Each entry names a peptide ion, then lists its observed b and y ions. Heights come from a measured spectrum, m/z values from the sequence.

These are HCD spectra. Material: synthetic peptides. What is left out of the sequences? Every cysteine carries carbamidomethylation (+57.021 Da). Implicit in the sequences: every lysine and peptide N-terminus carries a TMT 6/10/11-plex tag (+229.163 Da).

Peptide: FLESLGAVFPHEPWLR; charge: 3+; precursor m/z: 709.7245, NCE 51
706.397 (100.00) = b4
619.365 (89.70) = b3
377.239 (82.47) = b1
571.335 (70.12) = y4
876.503 (68.02) = b6
490.323 (52.59) = b2
175.119 (45.36) = y1
819.481 (21.66) = b5
947.540 (14.43) = b7
934.489 (10.31) = y7
700.378 (9.28) = y5
288.203 (7.21) = y2
837.437 (7.21) = y6
474.282 (4.12) = y3
419.222 (1.03) = y6++
1046.608 (1.03) = b8

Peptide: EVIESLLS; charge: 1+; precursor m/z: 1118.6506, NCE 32
787.440 (100.00) = b5
700.408 (79.00) = b4
900.524 (75.00) = b6
458.281 (73.00) = b2
571.365 (60.01) = b3
359.213 (42.99) = b1
1013.608 (41.99) = b7

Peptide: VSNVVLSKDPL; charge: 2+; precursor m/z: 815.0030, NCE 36
700.929 (100.00) = b9++
329.239 (12.00) = b1
629.382 (12.00) = b4
728.450 (12.00) = b5
530.314 (9.00) = b3
643.416 (8.00) = b8++
788.472 (8.00) = y5
841.534 (8.00) = b6
901.556 (7.00) = y6
1000.624 (7.00) = y7
1300.767 (7.00) = y10
416.271 (4.00) = b2
928.567 (4.00) = b7
701.440 (3.00) = y4
749.456 (2.00) = b10++
1099.692 (2.00) = y8
229.155 (1.00) = y2
1213.735 (1.00) = y9
1400.851 (1.00) = b9

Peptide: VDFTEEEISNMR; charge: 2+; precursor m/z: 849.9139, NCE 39
444.266 (100.00) = b2
175.119 (81.01) = y1
329.239 (60.99) = b1
1079.509 (47.00) = b7
1255.562 (42.99) = y10
620.318 (37.99) = y5
821.424 (35.01) = b5
950.467 (32.01) = b6
749.361 (29.00) = y6
692.382 (24.00) = b4
591.334 (18.99) = b3
878.404 (18.01) = y7
507.234 (15.00) = y4
306.159 (14.00) = y2
1370.589 (14.00) = y11
1007.446 (10.00) = y8
420.202 (9.00) = y3
1108.494 (9.00) = y9

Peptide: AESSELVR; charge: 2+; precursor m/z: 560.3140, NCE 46
175.119 (100.00) = y1
733.357 (79.98) = b5
604.314 (32.01) = b4
430.250 (21.00) = b2
517.282 (21.00) = b3
387.271 (18.01) = y3
301.207 (17.00) = b1
690.378 (14.00) = y6
846.441 (12.00) = b6
819.421 (8.00) = y7
274.187 (7.00) = y2
603.346 (7.00) = y5
516.314 (3.00) = y4

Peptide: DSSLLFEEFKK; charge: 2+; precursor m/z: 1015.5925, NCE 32
843.498 (100.00) = y10++
745.429 (85.01) = b5
632.345 (73.00) = b4
1285.756 (62.01) = y6
376.276 (60.01) = y1
345.197 (54.98) = b1
1009.645 (52.98) = y4
892.498 (49.00) = b6
1138.687 (46.00) = y5
1021.540 (45.00) = b7
880.602 (41.99) = y3
1398.840 (39.99) = y7
1150.583 (37.99) = b8
827.958 (34.01) = b10++
519.261 (32.01) = b3
733.534 (25.00) = y2
432.229 (21.00) = b2
643.381 (17.00) = y6++
1654.909 (16.00) = b10
1685.988 (16.00) = y10
699.924 (15.00) = y7++
1598.956 (11.00) = y9
799.982 (10.00) = y9++
1297.651 (8.00) = b9
569.847 (7.00) = y5++
756.466 (7.00) = y8++